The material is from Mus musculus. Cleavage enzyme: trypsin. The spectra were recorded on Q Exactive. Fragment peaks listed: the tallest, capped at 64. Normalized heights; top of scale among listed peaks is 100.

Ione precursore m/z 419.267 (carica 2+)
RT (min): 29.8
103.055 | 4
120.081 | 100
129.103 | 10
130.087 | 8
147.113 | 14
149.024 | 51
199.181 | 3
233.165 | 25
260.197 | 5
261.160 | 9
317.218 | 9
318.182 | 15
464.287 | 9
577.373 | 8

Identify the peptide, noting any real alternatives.
* FLLFGLK (prob. 99%)

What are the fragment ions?
  120.081 imm F
  129.103 y1-H2O
  130.087 y1-NH3
  147.113 y1
  233.165 a2
  260.197 y2
  261.160 b2
  317.218 y3
  318.182 internal-LFG
  464.287 y4
  577.373 y5